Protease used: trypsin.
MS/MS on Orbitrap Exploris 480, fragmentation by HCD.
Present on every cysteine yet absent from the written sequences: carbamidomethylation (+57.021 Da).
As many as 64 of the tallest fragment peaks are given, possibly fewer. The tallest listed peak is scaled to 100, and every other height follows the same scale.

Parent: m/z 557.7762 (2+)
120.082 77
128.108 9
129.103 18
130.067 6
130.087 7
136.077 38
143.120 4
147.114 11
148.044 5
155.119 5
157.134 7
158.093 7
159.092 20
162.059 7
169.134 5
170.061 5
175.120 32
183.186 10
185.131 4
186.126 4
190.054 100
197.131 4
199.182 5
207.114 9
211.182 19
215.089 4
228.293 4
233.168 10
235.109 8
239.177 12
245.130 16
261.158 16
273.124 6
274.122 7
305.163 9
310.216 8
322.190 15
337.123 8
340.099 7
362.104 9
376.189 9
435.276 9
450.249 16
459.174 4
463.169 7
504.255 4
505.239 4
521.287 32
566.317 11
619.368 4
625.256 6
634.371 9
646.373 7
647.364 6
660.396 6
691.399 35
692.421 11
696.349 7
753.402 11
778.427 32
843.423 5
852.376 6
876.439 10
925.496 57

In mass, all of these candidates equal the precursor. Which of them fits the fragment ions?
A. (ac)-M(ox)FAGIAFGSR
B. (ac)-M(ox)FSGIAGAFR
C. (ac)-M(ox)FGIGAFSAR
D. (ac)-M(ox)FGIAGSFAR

The peptide is (ac)-M(ox)FSGIAGAFR (B).

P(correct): 0.99
Fragment ions: y1+ +R = 175.12, y2+ +F = 322.19, y4+ +GA = 450.25, y5+ +A = 521.29, y6+ +I = 634.37, y7+ +G = 691.40, y8+ +S = 778.43, y9+ +F = 925.50, b1+ +(ac)-M(ox) = 190.05, b2+ +F = 337.12, y1-NH3+ = 158.09, y2-NH3+ = 305.16, y5-NH3+ = 504.26, b2-CH4SO+ = 273.12, b4-H2O+ = 463.17, a1+ = 162.06, int(IA-CO) = 157.13, int(IA) = 185.13, int(FS-CO) = 207.11, int(FS) = 235.11, F immonium = 120.08